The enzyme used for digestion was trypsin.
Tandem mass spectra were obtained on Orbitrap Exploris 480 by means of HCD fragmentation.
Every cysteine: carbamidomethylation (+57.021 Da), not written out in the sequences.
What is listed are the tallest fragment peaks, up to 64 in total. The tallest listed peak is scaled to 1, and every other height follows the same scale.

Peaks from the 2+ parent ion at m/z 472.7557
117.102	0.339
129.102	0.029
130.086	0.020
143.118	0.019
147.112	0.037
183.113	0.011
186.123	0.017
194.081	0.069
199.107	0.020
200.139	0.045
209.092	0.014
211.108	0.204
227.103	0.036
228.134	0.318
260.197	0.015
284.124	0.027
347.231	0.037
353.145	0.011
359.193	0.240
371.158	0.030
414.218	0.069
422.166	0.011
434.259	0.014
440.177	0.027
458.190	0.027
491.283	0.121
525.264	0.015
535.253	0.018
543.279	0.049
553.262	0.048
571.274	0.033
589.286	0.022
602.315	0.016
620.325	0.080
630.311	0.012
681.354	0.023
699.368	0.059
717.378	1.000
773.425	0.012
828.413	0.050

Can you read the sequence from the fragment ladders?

Taking the precursor at m/z 472.7557 with its charge of 2+, we get a neutral mass of 943.497 Da.

y ladder, read from the C-terminal end, beginning with water plus a proton (19.018):
y1 147.112: +128.094 = K
y2 260.197: +113.085 = L/I
y3 347.231: +87.034 = S
y4 434.259: +87.028 = S
y5 491.283: +57.024 = G
y6 620.325: +129.042 = E
y7 717.378: +97.053 = P
Spacing between the final y ion and MH+: 227.13 = a gap, perhaps A + R, or L/I + N, or Q + V

So far the sequence reads [227.13]PEGSSLK, with masses in place of the unread parts. L is written for L/I.

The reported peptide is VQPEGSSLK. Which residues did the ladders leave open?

- VQ: calculated 227.127, observed 227.13
Total: 943.497 Da calculated, 943.497 Da from the precursor.

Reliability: confident
What each peak is:
129.102: y1-H2O
130.086: y1-NH3
147.112: y1
199.107: int PE-CO
200.139: a2
209.092: int PE-H2O
211.108: b2-NH3
227.103: int PE
228.134: b2
260.197: y2
284.124: int PEG
347.231: y3
359.193: y7++
371.158: int PEGS
414.218: y8-H2O++
434.259: y4
458.190: int PEGSS
491.283: y5
571.274: int PEGSSL
602.315: y6-H2O
620.325: y6
699.368: y7-H2O
717.378: y7
828.413: y8-NH3